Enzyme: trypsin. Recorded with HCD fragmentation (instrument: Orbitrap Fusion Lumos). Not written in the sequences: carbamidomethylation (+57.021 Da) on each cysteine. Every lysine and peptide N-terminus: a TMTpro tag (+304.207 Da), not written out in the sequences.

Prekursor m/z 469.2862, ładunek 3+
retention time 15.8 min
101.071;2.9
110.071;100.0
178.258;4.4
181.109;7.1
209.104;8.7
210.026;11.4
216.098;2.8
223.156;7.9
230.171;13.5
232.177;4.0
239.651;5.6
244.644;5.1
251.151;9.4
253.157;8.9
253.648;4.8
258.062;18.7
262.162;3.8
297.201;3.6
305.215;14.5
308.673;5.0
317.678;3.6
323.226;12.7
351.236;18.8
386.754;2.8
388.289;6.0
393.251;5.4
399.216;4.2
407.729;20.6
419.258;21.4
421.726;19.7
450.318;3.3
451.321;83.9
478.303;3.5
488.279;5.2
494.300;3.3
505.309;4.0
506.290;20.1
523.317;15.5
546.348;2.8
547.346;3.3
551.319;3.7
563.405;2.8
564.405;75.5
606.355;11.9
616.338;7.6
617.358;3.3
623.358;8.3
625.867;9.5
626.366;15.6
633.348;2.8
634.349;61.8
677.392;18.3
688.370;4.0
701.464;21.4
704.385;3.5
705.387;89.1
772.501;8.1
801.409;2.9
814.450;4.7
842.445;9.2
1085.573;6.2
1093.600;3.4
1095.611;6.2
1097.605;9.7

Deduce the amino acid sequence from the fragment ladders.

Taking the precursor at m/z 469.2862 with its charge of 3+, we get a neutral mass of 1404.837 Da.

Reading the y ions from the C-terminus, with water plus a proton (19.018) as the start:
y1 451.321: +432.303 = K(+304.21)
y2 564.405: +113.084 = L/I
y3 701.464: +137.059 = H
y4 772.501: +71.037 = A
Interval from the last y ion to the full peptide (MH+): 633.34 = a gap that this step does not resolve

b series, read from the N-terminus, beginning at a proton (1.007):
b1 419.258: +418.251 = N with the terminal +304.21
b2 506.290: +87.032 = S
b3 634.349: +128.059 = Q
b4 705.387: +71.038 = A
b5 842.445: +137.058 = H
Spacing between the final b ion and MH+ minus water: 545.39 = a gap that fits K(+304.21) + L/I (order open)

The match is NSQAHLK (calculated mass 1404.833 Da). The masses do not tell L from I, so that choice is not read from the ladders.

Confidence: confident
Annotation: 451.321 is y1, 564.405 is y2, 701.464 is y3, 351.236 is y3^2, 772.501 is y4, 386.754 is y4^2, 494.300 is y6^2, 419.258 is b1, 506.290 is b2, 634.349 is b3, 705.387 is b4, 842.445 is b5, 421.726 is b5^2, 488.279 is b2-H2O, 616.338 is b3-H2O, 606.355 is a3, 677.392 is a4, 814.450 is a5, 181.109 is int. AH-CO, 209.104 is int. AH, 216.098 is int. SQ, 223.156 is int. HL-CO, 251.151 is int. HL, 101.071 is imm. Q, 110.071 is imm. H, 305.215 is tag ion